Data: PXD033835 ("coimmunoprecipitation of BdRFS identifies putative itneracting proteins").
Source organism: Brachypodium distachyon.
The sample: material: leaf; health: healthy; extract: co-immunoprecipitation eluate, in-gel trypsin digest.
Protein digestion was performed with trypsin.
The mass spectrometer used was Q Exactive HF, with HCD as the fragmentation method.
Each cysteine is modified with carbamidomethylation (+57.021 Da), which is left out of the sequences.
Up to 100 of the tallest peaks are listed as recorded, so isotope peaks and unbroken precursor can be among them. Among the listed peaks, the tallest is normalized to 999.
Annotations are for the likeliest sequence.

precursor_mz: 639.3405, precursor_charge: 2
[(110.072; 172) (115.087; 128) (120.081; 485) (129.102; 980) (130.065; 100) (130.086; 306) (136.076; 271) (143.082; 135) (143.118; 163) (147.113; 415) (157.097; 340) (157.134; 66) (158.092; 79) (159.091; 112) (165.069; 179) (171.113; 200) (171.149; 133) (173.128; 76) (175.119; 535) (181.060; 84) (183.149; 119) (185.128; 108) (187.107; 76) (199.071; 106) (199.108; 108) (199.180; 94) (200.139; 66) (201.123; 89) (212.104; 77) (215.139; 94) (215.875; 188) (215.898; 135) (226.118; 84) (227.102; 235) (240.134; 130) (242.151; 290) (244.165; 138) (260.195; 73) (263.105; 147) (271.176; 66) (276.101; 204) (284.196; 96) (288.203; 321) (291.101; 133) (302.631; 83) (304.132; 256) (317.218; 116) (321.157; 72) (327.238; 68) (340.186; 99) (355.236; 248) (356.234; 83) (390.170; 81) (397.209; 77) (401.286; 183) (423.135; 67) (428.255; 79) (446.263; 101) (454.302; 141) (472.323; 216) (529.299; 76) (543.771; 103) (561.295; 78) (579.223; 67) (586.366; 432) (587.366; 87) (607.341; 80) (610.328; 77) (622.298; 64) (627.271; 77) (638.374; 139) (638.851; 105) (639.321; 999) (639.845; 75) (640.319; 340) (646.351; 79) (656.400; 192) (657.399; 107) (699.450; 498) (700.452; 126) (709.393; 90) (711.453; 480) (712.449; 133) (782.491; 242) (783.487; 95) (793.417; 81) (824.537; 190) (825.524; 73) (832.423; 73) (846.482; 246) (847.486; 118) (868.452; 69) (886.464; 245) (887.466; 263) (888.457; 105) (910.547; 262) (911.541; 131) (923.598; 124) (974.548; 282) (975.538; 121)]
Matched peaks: 175.119 y1 +R; 288.203 y2 +I; 401.286 y3 +I; 472.323 y4 +A; 586.366 y5 +N; 699.450 y6 +L; 846.482 y7 +M[+15.9949]; 974.548 y8 +Q; 561.295 y9++ +M[+15.9949]; 157.097 b2 +GV; 304.132 b3 +M[+15.9949]; 579.223 b5 +QM[+15.9949]; 158.092 y1-NH3; 271.176 y2-NH3; 782.491 y7-CH4SO; 910.547 y8-CH4SO; 240.134 b3-CH4SO; 129.102 a2; 607.341 p-CH4SO++; 423.135 M[+15.9949]QM[+15.9949] internal; 587.366 y5 isotope; 700.452 y6 isotope; 847.486 y7 isotope
Top candidate: GVM[+15.9949]QM[+15.9949]LNAIIR
Probability correct: 0.99
Also possible: none in contention
Modifications: oxidation on M3 and oxidation on M5
Formula: C53H96N16O16S2
Explained intensity: 33%
Cleavages seen: 9 of 10
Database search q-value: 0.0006
From protein: Alanine aminotransferase 2 (BRADI_1g59220v3, A0A2K2DSF5)
Organism: Brachypodium distachyon
Measured neutral mass: 1276.666 Da
Residues the ladder does not order: G1-V2